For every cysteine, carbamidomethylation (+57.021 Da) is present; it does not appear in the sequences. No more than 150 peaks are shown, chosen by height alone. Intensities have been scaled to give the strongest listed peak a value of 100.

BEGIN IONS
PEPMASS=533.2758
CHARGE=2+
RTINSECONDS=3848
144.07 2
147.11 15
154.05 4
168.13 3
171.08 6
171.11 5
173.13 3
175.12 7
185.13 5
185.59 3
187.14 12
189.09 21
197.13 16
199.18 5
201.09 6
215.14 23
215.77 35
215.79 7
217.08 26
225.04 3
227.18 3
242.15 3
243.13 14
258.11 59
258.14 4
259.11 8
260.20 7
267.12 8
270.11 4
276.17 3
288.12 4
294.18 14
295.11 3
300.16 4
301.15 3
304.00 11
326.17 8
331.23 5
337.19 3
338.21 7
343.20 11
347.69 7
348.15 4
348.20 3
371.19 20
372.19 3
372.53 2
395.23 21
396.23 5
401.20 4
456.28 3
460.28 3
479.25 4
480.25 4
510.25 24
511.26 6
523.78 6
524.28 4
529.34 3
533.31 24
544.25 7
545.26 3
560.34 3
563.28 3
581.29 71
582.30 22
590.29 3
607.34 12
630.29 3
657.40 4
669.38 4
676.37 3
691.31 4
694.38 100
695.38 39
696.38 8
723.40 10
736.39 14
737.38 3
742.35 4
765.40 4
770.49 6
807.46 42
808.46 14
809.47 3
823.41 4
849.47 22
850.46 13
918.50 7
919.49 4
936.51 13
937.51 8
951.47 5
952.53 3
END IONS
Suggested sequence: SELEFEALK 0.90
Mods: none
Calculated monoisotopic mass: 1064.5390 Da
Matched intensity: 12%
Bond coverage: 7 of 8
Protein: WD repeat-containing protein 44 (WDR44, Q9XSC3)
Protein positions: 261-269
Neutral mass: 1064.537 Da
Residues the ladder does not order: S1-E2
Fragment assignments: 147.11: y1; 260.20: y2; 331.23: y3; 460.28: y4; 607.34: y5; 736.39: y6; 849.47: y7; 217.08: b2; 189.09: a2
Likely interfering peptide: GAEILADTFK (2+, m/z 532.78): 258.11: b3; 294.18: y2; 371.19: b4; 395.23: y3; 510.25: y4; 581.29: y5; 694.38: y6; 807.46: y7

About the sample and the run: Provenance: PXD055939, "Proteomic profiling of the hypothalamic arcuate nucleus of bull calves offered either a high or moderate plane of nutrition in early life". The sample derives from Bos taurus. Conditions of this sample: material: hypothalamic arcuate nucleus. Protease: trypsin. Instrument = Q Exactive HF; fragmentation = HCD.